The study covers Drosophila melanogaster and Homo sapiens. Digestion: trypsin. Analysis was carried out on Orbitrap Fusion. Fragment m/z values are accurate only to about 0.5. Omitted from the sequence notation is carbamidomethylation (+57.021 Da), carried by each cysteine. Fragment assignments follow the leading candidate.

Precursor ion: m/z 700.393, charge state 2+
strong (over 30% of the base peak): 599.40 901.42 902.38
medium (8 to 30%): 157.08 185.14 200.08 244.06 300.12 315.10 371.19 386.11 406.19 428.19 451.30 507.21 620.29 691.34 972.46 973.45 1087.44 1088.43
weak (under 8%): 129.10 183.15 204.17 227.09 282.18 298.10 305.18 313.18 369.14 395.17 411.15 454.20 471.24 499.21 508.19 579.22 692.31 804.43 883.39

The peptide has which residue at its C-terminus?
Lysine, symbol K.

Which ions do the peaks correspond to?
129.10 y1-H2O | 157.08 a2 | 185.14 b2 | 204.17 y2 | 305.18 y3 | 313.18 b3 | 406.19 y4 | 411.15 b4-NH3 | 428.19 b4 | 451.30 y9^2+ | 471.24 a5 | 499.21 b5 | 507.21 y5 | 508.19 y5 isotope | 579.22 b6-NH3 | 599.40 y12-H2O^2+ | 620.29 y6 | 804.43 y8 | 883.39 y9-H2O | 901.42 y9 | 902.38 y9 isotope | 972.46 y10 | 973.45 y10 isotope | 1087.44 y11 | 1088.43 y11 isotope

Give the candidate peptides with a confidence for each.
LAQDAPLALTTTGK
Confidence: 99%

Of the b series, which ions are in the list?
b2, b3, b4 and b5.

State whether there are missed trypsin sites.
It has none.

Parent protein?
Activator protein 4 (crp, Q9V406, Drosophila melanogaster), residues 509 to 522.

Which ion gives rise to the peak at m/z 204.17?
m/z 204.17 is y2: the last 2 residues (GK), charge 1+.